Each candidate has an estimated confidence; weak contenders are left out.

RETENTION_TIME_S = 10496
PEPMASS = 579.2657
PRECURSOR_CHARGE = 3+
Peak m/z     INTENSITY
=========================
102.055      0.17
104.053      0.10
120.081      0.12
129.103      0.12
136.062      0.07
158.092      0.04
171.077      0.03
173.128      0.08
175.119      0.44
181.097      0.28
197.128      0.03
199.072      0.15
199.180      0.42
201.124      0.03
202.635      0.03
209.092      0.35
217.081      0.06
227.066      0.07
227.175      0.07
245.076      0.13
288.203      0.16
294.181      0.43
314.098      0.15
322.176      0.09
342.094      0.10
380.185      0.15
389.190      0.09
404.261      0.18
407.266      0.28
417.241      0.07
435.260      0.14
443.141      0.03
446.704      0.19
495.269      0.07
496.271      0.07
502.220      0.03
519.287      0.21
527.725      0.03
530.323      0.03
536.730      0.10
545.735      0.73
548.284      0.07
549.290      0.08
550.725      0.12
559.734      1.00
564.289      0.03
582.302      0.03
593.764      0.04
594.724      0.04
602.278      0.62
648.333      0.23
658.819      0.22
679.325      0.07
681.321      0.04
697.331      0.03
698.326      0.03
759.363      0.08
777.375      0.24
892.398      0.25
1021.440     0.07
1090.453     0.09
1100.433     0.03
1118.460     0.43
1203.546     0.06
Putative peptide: (-17.03)-QPLLLS(+79.97)EDEEDTKR [high, 99%]
Modified residues: cyclisation to pyroglutamate on the N-terminus and phosphorylation on S6
Monoisotopic mass: 1734.7713 Da
Bonds covered: 11 of 13
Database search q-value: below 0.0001
Precursor neutral mass: 1734.775 Da
Residues whose order the peaks leave open: Q1-P2, T12-K13
Explained peaks: Imm-E = 102.055, y1-NH3 = 158.092, y1 = 175.119, a2 = 181.097, internal DT-H2O = 199.072, internal LL-CO = 199.180, y3++ = 202.635, b2 = 209.092, internal DT = 217.081, internal ED-H2O = 227.066, internal LL = 227.175, internal ED = 245.076, a3 = 294.181, b3 = 322.176, y6-H2O++ = 380.185, y6++ = 389.190, y3 = 404.261, a4 = 407.266, b4 = 435.260, y7++ = 446.704, y8-H2O++ = 502.220, y4 = 519.287, y9-H3PO4++ = 545.735, y9++ = 594.724, y10-H3PO4++ = 602.278, y5 = 648.333, y11-H3PO4++ = 658.819, b6-H2O = 697.331, y6-H2O = 759.363, y6 = 777.375, y7 = 892.398, y8 = 1021.440, y10-H3PO4 = 1203.546

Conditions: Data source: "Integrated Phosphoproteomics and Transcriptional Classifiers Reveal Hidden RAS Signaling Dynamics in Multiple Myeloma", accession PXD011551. The specimen is from Homo sapiens. Conditions of this sample: health: multiple myeloma; strain: AMO-1; extract: phosphopeptide enrichment (Fe3+-IMAC). Enzyme used for proteolysis: trypsin. Run on Q Exactive Plus, fragmented with HCD.